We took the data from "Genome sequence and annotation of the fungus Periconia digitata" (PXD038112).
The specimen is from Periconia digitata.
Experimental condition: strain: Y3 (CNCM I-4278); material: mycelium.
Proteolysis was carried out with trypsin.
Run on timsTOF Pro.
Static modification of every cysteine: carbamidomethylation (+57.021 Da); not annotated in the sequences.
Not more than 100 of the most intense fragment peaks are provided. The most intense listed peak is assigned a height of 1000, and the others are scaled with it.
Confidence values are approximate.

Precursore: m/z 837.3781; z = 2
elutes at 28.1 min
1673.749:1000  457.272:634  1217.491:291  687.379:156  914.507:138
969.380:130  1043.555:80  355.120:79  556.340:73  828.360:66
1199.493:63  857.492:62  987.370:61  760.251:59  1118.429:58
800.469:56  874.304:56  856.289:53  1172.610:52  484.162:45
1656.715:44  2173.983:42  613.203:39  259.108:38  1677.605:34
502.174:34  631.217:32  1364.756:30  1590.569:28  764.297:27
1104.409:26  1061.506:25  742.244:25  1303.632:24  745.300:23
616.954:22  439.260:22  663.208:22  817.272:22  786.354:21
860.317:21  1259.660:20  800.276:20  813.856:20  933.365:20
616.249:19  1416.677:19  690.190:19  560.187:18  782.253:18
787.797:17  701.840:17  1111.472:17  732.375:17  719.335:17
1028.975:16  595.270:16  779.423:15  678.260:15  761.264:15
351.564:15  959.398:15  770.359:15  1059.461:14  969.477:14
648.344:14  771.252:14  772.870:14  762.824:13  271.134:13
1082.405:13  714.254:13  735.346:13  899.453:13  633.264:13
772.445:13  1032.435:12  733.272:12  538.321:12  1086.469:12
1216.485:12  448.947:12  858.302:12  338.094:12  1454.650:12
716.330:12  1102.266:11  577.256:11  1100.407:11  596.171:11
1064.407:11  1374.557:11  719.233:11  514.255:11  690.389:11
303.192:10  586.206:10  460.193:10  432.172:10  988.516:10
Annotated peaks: 1673.749 -> p | 457.272 -> y5 | 1217.491 -> b11 | 687.379 -> y7 | 914.507 -> y10 | 969.380 -> b9-H2O | 1043.555 -> y11 | 355.120 -> b3-H2O | 556.340 -> y6 | 1199.493 -> b11-H2O | 857.492 -> y9 | 987.370 -> b9 | 760.251 -> b6 | 1118.429 -> b10 | 800.469 -> y8 | 874.304 -> b8 | 856.289 -> b8-H2O | 1172.610 -> y12 | 484.162 -> b4-H2O | 613.203 -> b5-H2O | 502.174 -> b4 | 631.217 -> b5 | 742.244 -> b6-H2O | 817.272 -> b7 | 1416.677 -> y14 | 772.870 -> y15++ | 1100.407 -> b10-H2O
Possible sequences:
1. EQDEEEGGLMVPGVGK [0.99]
Mods: none | Elemental formula: C69H112N18O28S | Cleavages seen: 10 of 15 | Protein match: Uncharacterized protein (PDIGIT_LOCUS8684, A0A9W4XP30) | Measured neutral mass: 1672.742 Da